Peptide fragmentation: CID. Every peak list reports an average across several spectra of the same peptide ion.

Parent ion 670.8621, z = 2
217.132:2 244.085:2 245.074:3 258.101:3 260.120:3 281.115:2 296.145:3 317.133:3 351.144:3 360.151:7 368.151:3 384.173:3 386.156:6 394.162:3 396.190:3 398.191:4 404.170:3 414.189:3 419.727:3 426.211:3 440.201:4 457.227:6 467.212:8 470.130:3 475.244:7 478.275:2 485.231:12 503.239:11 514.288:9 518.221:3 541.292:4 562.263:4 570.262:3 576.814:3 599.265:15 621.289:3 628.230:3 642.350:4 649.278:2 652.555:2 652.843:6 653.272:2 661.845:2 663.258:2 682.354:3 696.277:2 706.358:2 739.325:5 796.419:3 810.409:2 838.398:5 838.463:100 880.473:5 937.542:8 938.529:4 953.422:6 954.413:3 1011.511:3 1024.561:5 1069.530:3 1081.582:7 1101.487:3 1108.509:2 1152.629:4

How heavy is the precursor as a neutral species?
Computed: 1339.710 Da. Method: (m/z − 1.00728) × 2.

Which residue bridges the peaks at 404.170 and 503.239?
The spacing comes out at 99.069. That corresponds to valine (V), residue mass 99.068.

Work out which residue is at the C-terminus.
Arginine, R.

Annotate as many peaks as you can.
- 514.288: y_4
- 642.350: y_5 +Q
- 838.463: y_7 +PV
- 419.727: y_7++
- 937.542: y_8 +V
- 1024.561: y_9 +S
- 1081.582: y_10 +G
- 541.292: y_10++
- 1152.629: y_11 +A
- 576.814: y_11++
- 260.120: b_3 +TSA
- 317.133: b_4 +G
- 404.170: b_5 +S
- 503.239: b_6 +V
- 1069.530: b_11
- 386.156: b_5-H2O
- 485.231: b_6-H2O
- 475.244: a_6
- 661.845: precursor-H2O++
- 258.101: internal-QE

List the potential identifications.
TSAGSVPVQELPR
Probability correct: 0.99

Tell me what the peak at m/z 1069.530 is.
You are looking at b_11 at m/z 1069.530, which corresponds to the first 11 residues (TSAGSVPVQEL), charge 1+.

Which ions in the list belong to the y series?
y4, y5, y7, y8, y9, y10 and y11.

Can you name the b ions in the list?
b3, b4, b5, b6 and b11.